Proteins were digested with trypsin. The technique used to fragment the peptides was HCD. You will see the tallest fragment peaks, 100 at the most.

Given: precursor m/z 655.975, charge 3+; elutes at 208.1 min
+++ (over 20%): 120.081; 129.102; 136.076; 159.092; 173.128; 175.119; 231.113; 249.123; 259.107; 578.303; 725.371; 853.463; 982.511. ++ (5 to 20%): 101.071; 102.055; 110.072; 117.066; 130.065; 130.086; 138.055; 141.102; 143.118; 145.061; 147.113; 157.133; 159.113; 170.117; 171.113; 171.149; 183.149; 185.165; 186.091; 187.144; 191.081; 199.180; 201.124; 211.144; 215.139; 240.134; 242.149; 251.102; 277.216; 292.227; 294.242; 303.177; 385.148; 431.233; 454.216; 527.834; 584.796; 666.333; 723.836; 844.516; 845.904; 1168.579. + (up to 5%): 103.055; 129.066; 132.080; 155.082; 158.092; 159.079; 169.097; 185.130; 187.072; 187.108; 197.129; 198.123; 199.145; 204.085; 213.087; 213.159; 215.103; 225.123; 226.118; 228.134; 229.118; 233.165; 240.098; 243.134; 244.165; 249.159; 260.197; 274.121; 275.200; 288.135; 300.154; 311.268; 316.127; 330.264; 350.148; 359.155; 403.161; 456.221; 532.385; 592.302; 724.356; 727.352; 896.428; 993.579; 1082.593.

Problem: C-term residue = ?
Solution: Residue: arginine (R).

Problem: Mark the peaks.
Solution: 175.119 -> y1 +R | 303.177 -> y2 +Q | 431.233 -> y3 +Q | 578.303 -> y4 +F | 725.371 -> y5 +F | 853.463 -> y6 +K | 982.511 -> y7 +E | 1168.579 -> y8 +W | 584.796 -> y8²⁺ | 666.333 -> y9²⁺ +Y | 723.836 -> y10²⁺ +D | 158.092 -> y1-NH3 | 259.107 -> b2-H2O | 316.127 -> b3-H2O | 403.161 -> b4-H2O | 102.055 -> a1 | 249.123 -> a2 | 117.066 -> internal-GS-CO | 145.061 -> internal-GS | 159.113 -> internal-SV-CO | 169.097 -> internal-SV-H2O | 187.108 -> internal-SV | 215.103 -> internal-VD | 350.148 -> internal-YW | 359.155 -> internal-GSVD | 101.071 -> imm. Q | 120.081 -> imm. F | 136.076 -> imm. Y | 159.092 -> imm. W

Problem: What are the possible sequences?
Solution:
1) EFGSVDYWEKFFQQR (prob. 0.99)

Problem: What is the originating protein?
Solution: eEF1A lysine and N-terminal methyltransferase (METTL13, Q8N6R0), residues 10 to 24.

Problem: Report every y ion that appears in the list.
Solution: y1, y2, y3, y4, y5, y6, y7, y8, y9 and y10.

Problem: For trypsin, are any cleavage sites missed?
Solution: The count is 1, after K10.